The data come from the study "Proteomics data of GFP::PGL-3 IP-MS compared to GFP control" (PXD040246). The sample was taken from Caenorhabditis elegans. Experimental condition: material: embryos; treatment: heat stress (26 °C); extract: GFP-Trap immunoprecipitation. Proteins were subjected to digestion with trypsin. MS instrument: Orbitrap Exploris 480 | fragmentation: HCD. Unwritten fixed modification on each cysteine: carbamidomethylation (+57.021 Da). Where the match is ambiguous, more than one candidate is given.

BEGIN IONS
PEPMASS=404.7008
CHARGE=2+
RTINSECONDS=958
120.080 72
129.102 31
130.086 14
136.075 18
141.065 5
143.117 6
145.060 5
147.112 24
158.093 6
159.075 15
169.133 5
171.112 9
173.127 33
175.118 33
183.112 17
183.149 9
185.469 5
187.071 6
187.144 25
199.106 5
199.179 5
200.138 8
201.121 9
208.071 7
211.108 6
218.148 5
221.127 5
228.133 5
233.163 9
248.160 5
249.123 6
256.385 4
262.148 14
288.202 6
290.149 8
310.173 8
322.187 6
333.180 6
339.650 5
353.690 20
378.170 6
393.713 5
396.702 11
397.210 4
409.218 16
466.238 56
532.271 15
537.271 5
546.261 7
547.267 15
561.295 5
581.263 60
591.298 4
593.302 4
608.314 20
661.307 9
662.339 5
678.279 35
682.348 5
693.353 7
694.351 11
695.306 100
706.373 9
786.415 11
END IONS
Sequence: INDGFSR
Estimated confidence: 0.99
Elemental formula: C34H53N11O12
Monoisotopic mass: 807.3875 Da
Bonds covered: 6 of 6
Source protein: Endonuclease/exonuclease/phosphatase domain-containing protein (angl-1, A0A0M9JJ86)
Position in protein: 240-246
Organism: Caenorhabditis elegans
Observed mass: 807.387 Da
Order not fixed by the main ion series: none
Interpreted peaks: 695.306: y6, 120.080: imm(F), 581.263: y5, 466.238: y4, 678.279: y6-NH3, 175.118: y1, 409.218: y3, 262.148: y2, 200.138: a2, 158.093: y1-NH3, 211.108: b2-NH3, 228.133: b2